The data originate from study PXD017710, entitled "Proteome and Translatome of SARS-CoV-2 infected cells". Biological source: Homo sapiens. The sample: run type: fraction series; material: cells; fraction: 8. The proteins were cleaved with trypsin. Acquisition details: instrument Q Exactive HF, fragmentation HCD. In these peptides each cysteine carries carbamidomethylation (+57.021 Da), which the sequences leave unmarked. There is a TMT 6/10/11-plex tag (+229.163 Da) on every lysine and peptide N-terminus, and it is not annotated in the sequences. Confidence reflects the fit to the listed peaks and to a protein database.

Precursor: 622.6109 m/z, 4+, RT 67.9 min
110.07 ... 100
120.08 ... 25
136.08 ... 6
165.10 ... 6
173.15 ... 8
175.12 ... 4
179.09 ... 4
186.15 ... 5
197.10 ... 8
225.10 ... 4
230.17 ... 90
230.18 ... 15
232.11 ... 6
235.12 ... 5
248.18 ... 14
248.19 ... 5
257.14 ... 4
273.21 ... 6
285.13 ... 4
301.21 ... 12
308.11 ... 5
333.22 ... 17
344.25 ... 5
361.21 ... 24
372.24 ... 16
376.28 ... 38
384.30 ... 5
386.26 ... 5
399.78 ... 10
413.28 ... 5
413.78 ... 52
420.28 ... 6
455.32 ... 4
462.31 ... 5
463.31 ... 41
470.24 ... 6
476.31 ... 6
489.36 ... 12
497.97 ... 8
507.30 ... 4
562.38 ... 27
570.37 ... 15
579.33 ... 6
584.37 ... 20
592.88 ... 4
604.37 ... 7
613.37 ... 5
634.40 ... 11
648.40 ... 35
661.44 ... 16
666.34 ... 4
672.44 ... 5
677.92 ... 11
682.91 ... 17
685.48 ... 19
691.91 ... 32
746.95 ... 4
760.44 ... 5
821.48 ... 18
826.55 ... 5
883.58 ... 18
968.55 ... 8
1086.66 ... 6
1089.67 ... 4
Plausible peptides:
* AAPKPPFQSHFCVVSK (near certain)
Modifications: only the fixed ones
Chemical formula: C107[13C]12H186N25[15N]3O27S
Theoretical neutral mass: 2486.4077 Da
Precursor error: +2.7 ppm
Cleavages seen: 13 of 15
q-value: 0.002
From protein: DNA polymerase alpha catalytic subunit (POLA1, P09884)
Location: 573-588
Species: Homo sapiens
Fragment ions: {"imm H": 110.07, "imm F": 120.08, "internal-SH-CO": 197.10, "internal-SH": 225.10, "cleaved tag": 230.17, "internal-HF-CO": 257.14, "a1": 273.21, "internal-HF": 285.13, "b1": 301.21, "internal-FC": 308.11, "a2": 344.25, "b2": 372.24, "y1": 376.28, "b4++": 413.78, "internal-PK": 455.32, "b5++": 462.31, "y2": 463.31, "internal-PPFQ": 470.24, "b10+++": 507.30, "y3": 562.38, "b7++": 584.37, "b8++": 648.40, "y4": 661.44, "b9-H2O++": 682.91, "b9++": 691.91, "b10++": 760.44, "y5": 821.48, "b4": 826.55, "y6": 968.55}